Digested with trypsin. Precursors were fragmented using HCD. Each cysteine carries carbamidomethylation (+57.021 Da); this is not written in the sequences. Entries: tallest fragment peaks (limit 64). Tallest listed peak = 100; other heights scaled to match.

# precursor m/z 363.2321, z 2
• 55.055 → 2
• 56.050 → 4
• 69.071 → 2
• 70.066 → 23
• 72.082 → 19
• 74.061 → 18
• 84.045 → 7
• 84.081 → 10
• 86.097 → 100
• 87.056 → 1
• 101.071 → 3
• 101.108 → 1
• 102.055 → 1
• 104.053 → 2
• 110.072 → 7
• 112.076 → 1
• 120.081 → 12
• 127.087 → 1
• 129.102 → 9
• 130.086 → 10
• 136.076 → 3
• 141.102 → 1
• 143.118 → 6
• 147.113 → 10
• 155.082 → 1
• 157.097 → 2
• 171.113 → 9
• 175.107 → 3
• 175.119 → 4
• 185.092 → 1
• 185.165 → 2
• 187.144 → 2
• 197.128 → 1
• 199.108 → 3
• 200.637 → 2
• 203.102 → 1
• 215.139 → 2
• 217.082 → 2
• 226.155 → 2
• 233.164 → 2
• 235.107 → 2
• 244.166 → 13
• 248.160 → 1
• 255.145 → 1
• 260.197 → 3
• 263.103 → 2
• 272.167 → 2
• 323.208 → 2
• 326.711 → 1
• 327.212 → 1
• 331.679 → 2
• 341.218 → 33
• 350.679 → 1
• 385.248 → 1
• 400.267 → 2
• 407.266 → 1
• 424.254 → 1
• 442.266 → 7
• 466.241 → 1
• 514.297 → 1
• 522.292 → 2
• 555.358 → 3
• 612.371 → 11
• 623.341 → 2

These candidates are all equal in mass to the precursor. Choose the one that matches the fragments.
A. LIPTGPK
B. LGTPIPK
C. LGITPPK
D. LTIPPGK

LGITPPK, choice C. b and y ions matched: 3 for A, 5 for B, 7 for C and 3 for D.

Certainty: confident, 99%
Labelled peaks:
147.113	y(1)+
244.166	y(2)+
341.218	y(3)+
442.266	y(4)+
612.371	y(6)+
171.113	b(2)+
385.248	b(4)+
129.102	y(1)-H2O+
130.086	y(1)-NH3+
226.155	y(2)-H2O+
323.208	y(3)-H2O+
424.254	y(4)-H2O+
143.118	a(2)+
187.144	int IT-CO
197.128	int IT-H2O
199.108	int TP
215.139	int IT
70.066	immonium P
74.061	immonium T
84.081	immonium K-NH3
86.097	immonium L/I
101.108	immonium K